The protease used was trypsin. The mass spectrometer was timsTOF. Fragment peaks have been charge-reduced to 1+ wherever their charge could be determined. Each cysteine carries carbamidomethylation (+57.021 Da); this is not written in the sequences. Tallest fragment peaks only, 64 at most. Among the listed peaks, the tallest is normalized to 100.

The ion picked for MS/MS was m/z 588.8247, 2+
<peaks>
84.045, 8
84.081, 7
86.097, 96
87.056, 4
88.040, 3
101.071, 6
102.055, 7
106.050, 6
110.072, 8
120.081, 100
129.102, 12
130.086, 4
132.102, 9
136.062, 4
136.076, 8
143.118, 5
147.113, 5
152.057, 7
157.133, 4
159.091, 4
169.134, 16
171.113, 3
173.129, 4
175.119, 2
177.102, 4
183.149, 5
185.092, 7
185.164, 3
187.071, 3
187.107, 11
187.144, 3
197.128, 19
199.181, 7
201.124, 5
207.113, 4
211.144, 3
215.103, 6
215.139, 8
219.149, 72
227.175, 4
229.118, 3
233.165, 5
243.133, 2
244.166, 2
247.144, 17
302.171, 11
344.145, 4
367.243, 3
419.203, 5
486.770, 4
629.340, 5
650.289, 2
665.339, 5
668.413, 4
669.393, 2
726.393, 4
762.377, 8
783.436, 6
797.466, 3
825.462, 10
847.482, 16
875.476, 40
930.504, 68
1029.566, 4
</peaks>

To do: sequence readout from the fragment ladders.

Given a precursor m/z of 588.8247 and a charge of 2+, the neutral mass equals 1175.635 Da.

y ions: C-terminus first, starting mass water plus a proton (19.018):
y1 106.050: +87.032 = S
y3 302.171: +196.121 = a gap that fits P + V (order open)
y? 668.413: +366.242 = a stretch that the mass alone does not identify
y? 783.436: +115.023 = D
y? 930.504: +147.068 = F
y? 1029.566: +99.062 = V
Difference between MH+ and the last y ion: 147.08 = F

b ladder, starting at 1.007 for a proton, read from the N-terminus:
b2 247.144: +246.137 = a gap that fits F + V (order open)
b? 665.339: +418.195 = a stretch that the mass alone does not identify
b? 875.476: +210.137 = a gap that fits L/I + P (order open)
(MH+ - H2O) less the final b ion: 283.16 = a stretch that the mass alone does not identify

Between the cleavages of b 665.339 and y 668.413, by the precursor mass: 156.10 = R

What the steps support is FVFDR[210.137 Da][196.121 Da]S; they leave the rest open.

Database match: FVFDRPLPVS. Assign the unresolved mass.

- PL: calculated 210.137, observed 210.137
- PV: calculated 196.121, observed 196.121
Total: 1175.634 Da calculated, 1175.635 Da from the precursor.

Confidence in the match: near certain, 99%
Peak assignments: 86.097 [imm L/I] | 88.040 [y(1)-H2O] | 106.050 [y(1)] | 120.081 [imm F] | 169.134 [internal-PV-CO] | 183.149 [internal-PL-CO] | 187.107 [y(2)-H2O] | 197.128 [internal-PV] | 211.144 [internal-PL] | 219.149 [a(2)] | 247.144 [b(2)] | 302.171 [y(3)] | 367.243 [internal-RPL] | 419.203 [internal-FDR] | 486.770 [b(8) 2+] | 665.339 [b(5)] | 668.413 [y(6)] | 783.436 [y(7)] | 847.482 [a(7)] | 875.476 [b(7)] | 930.504 [y(8)] | 1029.566 [y(9)]